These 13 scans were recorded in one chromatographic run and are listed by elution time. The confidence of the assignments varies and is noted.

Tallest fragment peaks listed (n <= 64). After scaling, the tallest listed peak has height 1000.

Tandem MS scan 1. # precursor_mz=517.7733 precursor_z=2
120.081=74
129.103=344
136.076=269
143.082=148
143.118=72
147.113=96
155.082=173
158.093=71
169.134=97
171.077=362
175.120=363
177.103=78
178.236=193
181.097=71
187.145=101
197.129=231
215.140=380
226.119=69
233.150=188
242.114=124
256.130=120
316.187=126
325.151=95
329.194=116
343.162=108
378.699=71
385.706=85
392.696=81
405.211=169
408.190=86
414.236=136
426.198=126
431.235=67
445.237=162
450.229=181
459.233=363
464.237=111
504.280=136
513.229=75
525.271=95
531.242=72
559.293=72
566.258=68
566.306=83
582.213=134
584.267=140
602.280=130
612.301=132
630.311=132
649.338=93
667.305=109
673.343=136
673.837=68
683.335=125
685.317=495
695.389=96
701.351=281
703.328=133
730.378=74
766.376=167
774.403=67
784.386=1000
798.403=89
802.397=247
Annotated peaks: 233.15 -> y2 | 197.13 -> b2 | 630.31 -> b7 | 701.35 -> b8 | 802.40 -> b9 | 215.14 -> y2-H2O | 316.19 -> y3-H2O | 525.27 -> b6-H2O | 612.30 -> b7-H2O | 683.34 -> b8-H2O | 784.39 -> b9-H2O | 169.13 -> a2 | 774.40 -> a9 | 256.13 -> int. PGT | 343.16 -> int. PGTS | 531.24 -> int. PGTSTS
Ranking:
1. VPGTSTSATLT (0.75)
2. another sequence or form (0.25)

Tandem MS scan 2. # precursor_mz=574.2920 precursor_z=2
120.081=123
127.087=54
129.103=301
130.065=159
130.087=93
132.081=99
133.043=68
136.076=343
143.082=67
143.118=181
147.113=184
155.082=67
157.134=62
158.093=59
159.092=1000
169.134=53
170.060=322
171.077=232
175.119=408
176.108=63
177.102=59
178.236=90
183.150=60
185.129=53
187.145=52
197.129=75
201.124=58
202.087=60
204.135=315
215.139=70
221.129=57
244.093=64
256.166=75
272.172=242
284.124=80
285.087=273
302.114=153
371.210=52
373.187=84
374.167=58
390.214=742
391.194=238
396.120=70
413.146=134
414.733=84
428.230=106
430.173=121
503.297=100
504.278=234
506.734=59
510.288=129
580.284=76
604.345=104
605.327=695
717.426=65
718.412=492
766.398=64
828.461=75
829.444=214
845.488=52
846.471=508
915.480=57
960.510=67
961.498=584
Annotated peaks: 175.12 -> y1 | 391.19 -> y3 | 504.28 -> y4 | 605.33 -> y5 | 718.41 -> y6 | 846.47 -> y7 | 961.50 -> y8 | 302.11 -> b2 | 430.17 -> b3 | 158.09 -> y1-NH3 | 373.19 -> y3-H2O | 374.17 -> y3-NH3 | 828.46 -> y7-H2O | 829.44 -> y7-NH3 | 414.73 -> y7-H2O^2 | 413.15 -> b3-NH3 | 187.15 -> int. LT-CO | 197.13 -> int. LT-H2O | 201.12 -> int. LS | 215.14 -> int. LT | 244.09 -> int. DQ | 159.09 -> Imm-W
Ranking:
1. WDQLTLSQ[+0.9840]R (0.98)
Bonds covered: 7 of 8

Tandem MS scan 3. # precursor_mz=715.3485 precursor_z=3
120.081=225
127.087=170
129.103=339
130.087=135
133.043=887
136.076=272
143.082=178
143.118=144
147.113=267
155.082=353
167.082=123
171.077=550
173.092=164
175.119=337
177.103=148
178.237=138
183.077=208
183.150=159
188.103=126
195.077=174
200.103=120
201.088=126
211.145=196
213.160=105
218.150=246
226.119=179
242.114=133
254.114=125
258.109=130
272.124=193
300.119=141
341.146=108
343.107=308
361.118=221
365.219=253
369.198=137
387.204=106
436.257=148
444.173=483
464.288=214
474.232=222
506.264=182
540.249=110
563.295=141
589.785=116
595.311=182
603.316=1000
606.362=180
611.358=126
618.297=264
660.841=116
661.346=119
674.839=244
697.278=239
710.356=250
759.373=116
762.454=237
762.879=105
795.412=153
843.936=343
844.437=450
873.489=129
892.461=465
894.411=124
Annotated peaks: 147.11 -> y1 | 218.15 -> y2 | 365.22 -> y3 | 436.26 -> y4 | 606.36 -> y6 | 762.45 -> y8 | 795.41 -> y16^2 | 843.94 -> y17^2 | 892.46 -> y18^2 | 595.31 -> y18^3 | 201.09 -> b2 | 361.12 -> b3 | 129.10 -> y1-H2O | 130.09 -> y1-NH3 | 873.49 -> y9-NH3 | 183.08 -> b2-H2O | 343.11 -> b3-H2O | 173.09 -> a2 | 242.11 -> int. SGP | 120.08 -> Imm-F | 133.04 -> Imm-C(cam) | 136.08 -> Imm-Y | 844.44 -> y17^2 isotope
Ranking:
1. EAC[+57.0215]PPGYSGPTHQGVGLAFAK (0.99)
Bonds covered: 10 of 20

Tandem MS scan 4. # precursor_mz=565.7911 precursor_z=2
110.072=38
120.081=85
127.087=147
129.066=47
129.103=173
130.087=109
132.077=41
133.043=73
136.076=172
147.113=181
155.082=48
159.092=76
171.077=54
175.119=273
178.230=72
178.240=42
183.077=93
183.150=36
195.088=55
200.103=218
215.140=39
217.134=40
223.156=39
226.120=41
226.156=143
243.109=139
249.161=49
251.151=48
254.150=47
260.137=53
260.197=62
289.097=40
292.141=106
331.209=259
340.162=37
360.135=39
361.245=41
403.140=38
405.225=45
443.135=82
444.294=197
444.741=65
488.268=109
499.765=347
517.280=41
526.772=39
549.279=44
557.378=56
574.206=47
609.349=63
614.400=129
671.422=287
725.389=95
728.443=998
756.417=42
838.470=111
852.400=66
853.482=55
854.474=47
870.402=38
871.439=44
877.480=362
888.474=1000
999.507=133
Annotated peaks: 175.12 -> y1 | 331.21 -> y3 | 444.29 -> y4 | 557.38 -> y5 | 614.40 -> y6 | 671.42 -> y7 | 728.44 -> y8 | 888.47 -> y9 | 444.74 -> y9^2 | 243.11 -> b2 | 403.14 -> b3 | 574.21 -> b6 | 999.51 -> y10-NH3 | 443.14 -> b4-NH3 | 289.10 -> int. QC[+57.0215] | 133.04 -> Imm-C(cam)
Ranking:
1. [+43.0058]-AQC[+57.0215]GGGLLGVR (0.85)
2. another sequence or form (0.15)
Bonds covered: 8 of 10

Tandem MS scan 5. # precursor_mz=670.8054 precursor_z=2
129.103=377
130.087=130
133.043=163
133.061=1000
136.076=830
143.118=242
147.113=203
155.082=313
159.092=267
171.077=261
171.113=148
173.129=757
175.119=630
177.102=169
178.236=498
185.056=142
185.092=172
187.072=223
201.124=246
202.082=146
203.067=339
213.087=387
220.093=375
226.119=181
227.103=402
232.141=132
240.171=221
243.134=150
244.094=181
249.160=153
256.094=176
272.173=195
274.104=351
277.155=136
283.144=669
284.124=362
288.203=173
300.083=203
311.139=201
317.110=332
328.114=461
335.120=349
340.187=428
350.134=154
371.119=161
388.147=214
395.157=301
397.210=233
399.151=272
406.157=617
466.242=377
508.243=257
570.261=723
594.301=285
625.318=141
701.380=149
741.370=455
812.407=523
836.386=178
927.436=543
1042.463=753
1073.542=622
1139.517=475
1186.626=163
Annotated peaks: 133.06 -> y1 | 220.09 -> y2 | 335.12 -> y3 | 406.16 -> y4 | 311.14 -> b2 | 836.39 -> b7 | 202.08 -> y2-H2O | 203.07 -> y2-NH3 | 317.11 -> y3-H2O | 388.15 -> y4-H2O | 283.14 -> a2 | 256.09 -> int. ADS-H2O | 274.10 -> int. ADS | 284.12 -> int. EGP | 340.19 -> int. PEL | 350.13 -> int. YEG | 397.21 -> int. GPEL | 625.32 -> int. PELVAD | 136.08 -> Imm-Y
Ranking:
1. FYEGPELVADSN (0.99)
Bonds covered: 6 of 11

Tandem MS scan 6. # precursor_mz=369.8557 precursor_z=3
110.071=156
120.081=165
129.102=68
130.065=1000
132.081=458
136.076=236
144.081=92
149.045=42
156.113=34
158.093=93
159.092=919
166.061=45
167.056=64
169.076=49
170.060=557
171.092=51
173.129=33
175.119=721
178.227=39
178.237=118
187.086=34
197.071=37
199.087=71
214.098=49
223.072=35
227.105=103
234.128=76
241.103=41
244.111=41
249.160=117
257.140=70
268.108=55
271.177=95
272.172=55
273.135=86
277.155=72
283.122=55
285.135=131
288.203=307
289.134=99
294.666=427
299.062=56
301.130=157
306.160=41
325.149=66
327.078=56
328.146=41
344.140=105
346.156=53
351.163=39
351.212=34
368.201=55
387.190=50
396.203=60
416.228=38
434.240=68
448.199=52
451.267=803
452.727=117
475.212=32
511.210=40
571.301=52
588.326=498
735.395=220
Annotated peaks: 175.12 -> y1 | 288.20 -> y2 | 451.27 -> y3 | 588.33 -> y4 | 294.67 -> y4^2 | 735.40 -> y5 | 368.20 -> y5^2 | 158.09 -> y1-NH3 | 271.18 -> y2-NH3 | 434.24 -> y3-NH3 | 571.30 -> y4-NH3 | 452.73 -> y6-NH3^2 | 249.16 -> int. YL-CO | 257.14 -> int. FH-CO | 273.14 -> int. HY-CO | 277.16 -> int. YL | 285.14 -> int. FH | 301.13 -> int. HY | 448.20 -> int. FHY | 110.07 -> Imm-H | 120.08 -> Imm-F | 136.08 -> Imm-Y | 159.09 -> Imm-W
Ranking:
1. WWFHYLR (0.99)
Bonds covered: 5 of 6

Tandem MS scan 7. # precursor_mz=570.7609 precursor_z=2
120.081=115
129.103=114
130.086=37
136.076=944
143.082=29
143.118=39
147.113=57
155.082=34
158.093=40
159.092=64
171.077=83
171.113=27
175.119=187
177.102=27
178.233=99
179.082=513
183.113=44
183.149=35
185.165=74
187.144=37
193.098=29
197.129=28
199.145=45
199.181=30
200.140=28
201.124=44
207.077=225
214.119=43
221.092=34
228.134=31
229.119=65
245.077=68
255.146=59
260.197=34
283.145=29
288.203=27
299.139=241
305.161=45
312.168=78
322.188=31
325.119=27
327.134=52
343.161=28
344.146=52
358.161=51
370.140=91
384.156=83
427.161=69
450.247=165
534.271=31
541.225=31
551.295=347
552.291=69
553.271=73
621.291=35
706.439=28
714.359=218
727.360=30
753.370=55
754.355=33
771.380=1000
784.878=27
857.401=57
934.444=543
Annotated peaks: 175.12 -> y1 | 322.19 -> y2 | 450.25 -> y4 | 551.30 -> y5 | 714.36 -> y6 | 771.38 -> y7 | 934.44 -> y8 | 207.08 -> b1 | 370.14 -> b2 | 427.16 -> b3 | 158.09 -> y1-NH3 | 305.16 -> y2-NH3 | 534.27 -> y5-NH3 | 753.37 -> y7-H2O | 754.36 -> y7-NH3 | 179.08 -> a1 | 193.10 -> int. YG-CO | 221.09 -> int. YG | 384.16 -> int. YGY | 120.08 -> Imm-F | 136.08 -> Imm-Y
Ranking:
1. [+43.0058]-YYGYTGAFR (0.85)
2. another sequence or form (0.15)
Bonds covered: 7 of 8

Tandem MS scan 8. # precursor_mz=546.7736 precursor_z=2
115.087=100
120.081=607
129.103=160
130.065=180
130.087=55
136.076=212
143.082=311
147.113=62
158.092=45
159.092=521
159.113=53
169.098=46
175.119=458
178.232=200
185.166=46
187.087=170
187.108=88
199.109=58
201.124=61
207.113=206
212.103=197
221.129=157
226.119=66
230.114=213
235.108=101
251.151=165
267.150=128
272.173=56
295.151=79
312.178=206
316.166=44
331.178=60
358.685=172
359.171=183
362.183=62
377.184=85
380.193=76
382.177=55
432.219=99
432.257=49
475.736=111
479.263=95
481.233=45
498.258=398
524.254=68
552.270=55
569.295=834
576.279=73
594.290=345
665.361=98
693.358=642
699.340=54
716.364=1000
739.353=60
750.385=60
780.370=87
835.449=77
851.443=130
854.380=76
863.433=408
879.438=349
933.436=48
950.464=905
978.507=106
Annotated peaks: 175.12 -> y1 | 312.18 -> y2 | 498.26 -> y3 | 569.30 -> y4 | 716.36 -> y5 | 358.69 -> y5^2 | 863.43 -> y6 | 432.22 -> y6^2 | 950.46 -> y7 | 475.74 -> y7^2 | 143.08 -> b1 | 230.11 -> b2 | 377.18 -> b3 | 524.25 -> b4 | 158.09 -> y1-NH3 | 295.15 -> y2-NH3 | 481.23 -> y3-NH3 | 552.27 -> y4-NH3 | 699.34 -> y5-NH3 | 933.44 -> y7-NH3 | 212.10 -> b2-H2O | 359.17 -> b3-H2O | 115.09 -> a1 | 207.11 -> int. SF-CO | 235.11 -> int. SF | 382.18 -> int. SFF | 120.08 -> Imm-F | 159.09 -> Imm-W
Ranking:
1. [+43.0058]-VSFFAWHR (0.90)
Bonds covered: 7 of 7

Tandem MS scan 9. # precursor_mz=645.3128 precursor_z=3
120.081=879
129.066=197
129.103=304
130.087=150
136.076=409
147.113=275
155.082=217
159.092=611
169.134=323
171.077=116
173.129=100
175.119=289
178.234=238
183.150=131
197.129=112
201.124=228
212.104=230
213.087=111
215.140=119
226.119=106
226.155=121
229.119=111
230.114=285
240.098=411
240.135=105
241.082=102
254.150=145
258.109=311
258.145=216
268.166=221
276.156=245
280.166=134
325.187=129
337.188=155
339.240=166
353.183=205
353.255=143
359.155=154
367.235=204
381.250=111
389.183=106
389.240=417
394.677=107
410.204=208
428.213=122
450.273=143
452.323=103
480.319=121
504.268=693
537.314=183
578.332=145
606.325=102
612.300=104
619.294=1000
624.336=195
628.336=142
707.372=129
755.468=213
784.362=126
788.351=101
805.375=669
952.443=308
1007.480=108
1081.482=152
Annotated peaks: 147.11 -> y1 | 276.16 -> y2 | 389.24 -> y3 | 504.27 -> y4 | 619.29 -> y5 | 805.38 -> y6 | 952.44 -> y7 | 1081.48 -> y8 | 258.11 -> b2 | 428.21 -> b4 | 624.34 -> b6 | 129.10 -> y1-H2O | 130.09 -> y1-NH3 | 258.15 -> y2-H2O | 788.35 -> y6-NH3 | 394.68 -> y6-NH3^2 | 240.10 -> b2-H2O | 241.08 -> b2-NH3 | 353.18 -> b3-H2O | 410.20 -> b4-H2O | 606.33 -> b6-H2O | 707.37 -> b7-H2O | 230.11 -> a2 | 155.08 -> int. GP | 169.13 -> int. PV-CO | 173.13 -> int. VT-CO | 197.13 -> int. PV | 201.12 -> int. VT | 229.12 -> int. N[+0.9840]L | 254.15 -> int. GPV | 268.17 -> int. LGP | 359.16 -> int. TQE | 367.24 -> int. LGPV | 120.08 -> Imm-F | 159.09 -> Imm-W
Ranking:
1. EQLGPVTQEFWDN[+0.9840]LEK (0.99)
Bonds covered: 11 of 15

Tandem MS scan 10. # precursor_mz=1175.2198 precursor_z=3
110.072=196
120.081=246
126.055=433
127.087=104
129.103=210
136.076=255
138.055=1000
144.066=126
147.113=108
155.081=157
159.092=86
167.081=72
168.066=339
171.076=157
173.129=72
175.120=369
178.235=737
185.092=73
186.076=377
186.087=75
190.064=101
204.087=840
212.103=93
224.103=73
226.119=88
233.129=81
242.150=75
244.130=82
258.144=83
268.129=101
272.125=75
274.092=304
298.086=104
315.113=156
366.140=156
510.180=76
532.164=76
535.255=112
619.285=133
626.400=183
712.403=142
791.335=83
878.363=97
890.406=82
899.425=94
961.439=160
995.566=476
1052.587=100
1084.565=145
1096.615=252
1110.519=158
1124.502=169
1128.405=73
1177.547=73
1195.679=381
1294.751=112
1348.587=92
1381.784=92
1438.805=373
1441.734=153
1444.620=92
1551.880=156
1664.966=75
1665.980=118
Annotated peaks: 175.12 -> y1 | 626.40 -> y6 | 995.57 -> y10 | 1096.62 -> y11 | 1195.68 -> y12 | 1294.75 -> y13 | 1381.78 -> y14 | 1438.81 -> y15 | 1551.88 -> y16 | 1664.97 -> y17 | 315.11 -> b2 | 532.16 -> b4 | 190.06 -> a1 | 226.12 -> int. GSV-H2O | 242.15 -> int. LGA | 244.13 -> int. GSV | 258.14 -> int. LGS | 510.18 -> int. C[+57.0215]PDH | 110.07 -> Imm-H | 1665.98 -> y17 isotope
Ranking:
1. [+57.0215]-C[+57.0215]PGC[+57.0215]SLDTC[+57.0215]EC[+57.0215]PDHILLGSVVTPSGQPLLGAR (0.20)
2. C[+57.0215]PGC[+57.0215]SLDTC[+57.0215]EC[+57.0215]PDH[+57.0215]ILLGSVVTPSGQPLLGAR (0.05)
3. another sequence or form (0.75)

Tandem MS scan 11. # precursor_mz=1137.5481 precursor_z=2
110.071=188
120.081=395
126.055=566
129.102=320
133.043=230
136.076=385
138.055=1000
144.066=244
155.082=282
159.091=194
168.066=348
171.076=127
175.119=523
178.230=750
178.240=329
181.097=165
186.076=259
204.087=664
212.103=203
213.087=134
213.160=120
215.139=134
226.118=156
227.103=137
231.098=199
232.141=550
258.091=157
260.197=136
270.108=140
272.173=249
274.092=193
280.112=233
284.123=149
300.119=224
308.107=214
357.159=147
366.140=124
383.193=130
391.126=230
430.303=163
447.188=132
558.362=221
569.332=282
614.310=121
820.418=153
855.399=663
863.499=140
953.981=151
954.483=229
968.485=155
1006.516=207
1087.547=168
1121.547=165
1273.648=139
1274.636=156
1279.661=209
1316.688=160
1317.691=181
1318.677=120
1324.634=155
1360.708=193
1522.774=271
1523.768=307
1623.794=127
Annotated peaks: 260.20 -> y2 | 430.30 -> y4 | 558.36 -> y6 | 863.50 -> y9 | 1279.66 -> y13 | 1623.79 -> y16 | 231.10 -> b2 | 391.13 -> b3 | 129.10 -> y1-H2O | 213.09 -> b2-H2O | 120.08 -> Imm-F | 133.04 -> Imm-C(cam) | 159.09 -> Imm-W
Ranking:
1. TEC[+57.0215]FITGWGETQ[+0.9840]GTFGAGLLK (0.85)
2. another sequence or form (0.15)
Bonds covered: 8 of 20

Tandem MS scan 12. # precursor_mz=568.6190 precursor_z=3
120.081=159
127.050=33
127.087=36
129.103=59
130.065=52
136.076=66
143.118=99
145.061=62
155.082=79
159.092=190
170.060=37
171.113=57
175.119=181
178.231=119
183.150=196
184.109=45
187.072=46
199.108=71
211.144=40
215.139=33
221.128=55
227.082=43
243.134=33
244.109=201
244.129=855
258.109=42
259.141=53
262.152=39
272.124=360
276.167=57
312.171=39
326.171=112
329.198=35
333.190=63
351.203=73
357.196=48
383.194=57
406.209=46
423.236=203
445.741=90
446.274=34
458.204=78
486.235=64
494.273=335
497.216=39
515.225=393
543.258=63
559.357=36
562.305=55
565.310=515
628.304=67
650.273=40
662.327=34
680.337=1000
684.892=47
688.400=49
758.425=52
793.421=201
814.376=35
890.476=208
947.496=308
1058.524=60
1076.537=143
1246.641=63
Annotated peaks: 175.12 -> y1 | 276.17 -> y2 | 423.24 -> y3 | 494.27 -> y4 | 565.31 -> y5 | 680.34 -> y6 | 793.42 -> y7 | 890.48 -> y8 | 445.74 -> y8^2 | 947.50 -> y9 | 1076.54 -> y10 | 1246.64 -> y12 | 272.12 -> b2 | 458.20 -> b3 | 515.23 -> b4 | 628.30 -> b5 | 814.38 -> b7 | 259.14 -> y2-NH3 | 406.21 -> y3-NH3 | 662.33 -> y6-H2O | 1058.52 -> y10-H2O | 497.22 -> b4-H2O | 145.06 -> a1 | 244.13 -> a2 | 127.09 -> int. GP-CO | 143.12 -> int. GI-CO | 155.08 -> int. GP | 171.11 -> int. GI | 183.15 -> int. PI-CO | 187.07 -> int. EG | 211.14 -> int. PI | 215.14 -> int. IE-CO | 243.13 -> int. IE | 244.11 -> int. WG | 258.11 -> int. DAA | 326.17 -> int. PID | 357.20 -> int. WGI | 383.19 -> int. GPID | 486.24 -> int. WGIE | 120.08 -> Imm-F | 159.09 -> Imm-W
Ranking:
1. [+57.0215]-DVWGIEGPIDAAFTR (0.70)
2. another sequence or form (0.30)

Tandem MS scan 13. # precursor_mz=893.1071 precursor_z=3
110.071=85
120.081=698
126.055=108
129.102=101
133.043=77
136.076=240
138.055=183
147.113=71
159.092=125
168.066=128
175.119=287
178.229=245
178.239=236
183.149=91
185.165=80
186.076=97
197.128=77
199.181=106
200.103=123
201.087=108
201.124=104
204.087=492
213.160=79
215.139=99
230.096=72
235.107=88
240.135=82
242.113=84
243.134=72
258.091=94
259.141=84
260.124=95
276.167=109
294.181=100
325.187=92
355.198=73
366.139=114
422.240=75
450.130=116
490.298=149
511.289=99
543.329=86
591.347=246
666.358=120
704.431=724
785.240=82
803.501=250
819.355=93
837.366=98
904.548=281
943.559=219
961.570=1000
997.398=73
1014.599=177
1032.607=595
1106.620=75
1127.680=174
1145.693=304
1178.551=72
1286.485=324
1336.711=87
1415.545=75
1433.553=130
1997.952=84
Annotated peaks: 175.12 -> y1 | 276.17 -> y2 | 490.30 -> y4 | 591.35 -> y5 | 704.43 -> y6 | 803.50 -> y7 | 904.55 -> y8 | 961.57 -> y9 | 1032.61 -> y10 | 1145.69 -> y11 | 260.12 -> b3 | 837.37 -> b8 | 997.40 -> b9 | 1286.49 -> b12 | 1433.55 -> b13 | 259.14 -> y2-NH3 | 943.56 -> y9-H2O | 1014.60 -> y10-H2O | 1127.68 -> y11-H2O | 242.11 -> b3-H2O | 355.20 -> b4-H2O | 819.36 -> b8-H2O | 1415.55 -> b13-H2O | 185.17 -> int. VL-CO | 197.13 -> int. TL-H2O | 201.12 -> int. TV | 213.16 -> int. VL | 215.14 -> int. TL | 243.13 -> int. LE | 450.13 -> int. C[+57.0215]SSD | 120.08 -> Imm-F | 133.04 -> Imm-C(cam) | 136.08 -> Imm-Y
Ranking:
1. TGTLEGN[+0.9840]YC[+57.0215]SSDFVLAGTVITTITR (0.95)
Bonds covered: 15 of 24

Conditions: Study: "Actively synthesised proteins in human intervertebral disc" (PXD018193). The sample originates from Homo sapiens. Sample details: material: nucleus pulposus; treatment: ex vivo explant culture with heavy arginine and lysine in hypoxia (1% oxygen); time: 7 days; medium: arginine- and lysine-free alpha-MEM with 10% dialysed FBS, Arg6 and Lys4. The proteins were cleaved with trypsin. Measured on Orbitrap Fusion Lumos (HCD).